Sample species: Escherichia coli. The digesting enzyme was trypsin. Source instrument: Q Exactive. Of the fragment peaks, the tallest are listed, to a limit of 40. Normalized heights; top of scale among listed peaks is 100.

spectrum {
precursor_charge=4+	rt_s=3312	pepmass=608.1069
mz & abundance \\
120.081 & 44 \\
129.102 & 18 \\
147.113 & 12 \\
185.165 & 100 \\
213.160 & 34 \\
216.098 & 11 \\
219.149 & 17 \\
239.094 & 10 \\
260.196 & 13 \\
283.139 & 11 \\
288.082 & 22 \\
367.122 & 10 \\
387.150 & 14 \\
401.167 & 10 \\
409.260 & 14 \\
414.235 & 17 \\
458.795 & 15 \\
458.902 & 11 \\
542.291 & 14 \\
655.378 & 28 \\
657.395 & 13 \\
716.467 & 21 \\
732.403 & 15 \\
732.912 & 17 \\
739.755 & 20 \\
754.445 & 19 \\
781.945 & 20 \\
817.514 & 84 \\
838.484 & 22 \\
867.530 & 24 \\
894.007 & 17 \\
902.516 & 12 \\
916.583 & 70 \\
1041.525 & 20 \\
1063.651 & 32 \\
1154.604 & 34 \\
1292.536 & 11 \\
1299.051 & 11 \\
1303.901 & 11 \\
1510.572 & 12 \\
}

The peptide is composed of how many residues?
It has 22 residues.

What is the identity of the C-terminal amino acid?
Lysine, i.e. K.

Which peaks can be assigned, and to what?
imm(F) (120.08), y1-H2O (129.10), y1 (147.11), a2 (185.17), b2 (213.16), internal-TN (216.10), y2 (260.20), internal-GDD (288.08), internal-VGDD (387.15), internal-GDDL (401.17), y7++ (409.26), internal-LGDK (414.24), y8++ (458.80), y6 (716.47), y13++ (732.40), y20+++ (739.76), b7 (754.45), y14++ (781.95), y7 (817.51), y15++ (838.48), b8 (867.53), y16-NH3++ (894.01), y16++ (902.52), y8 (916.58), y9 (1063.65)

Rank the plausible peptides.
VLGDKIQLVGDDLFVTNTKILK 0.99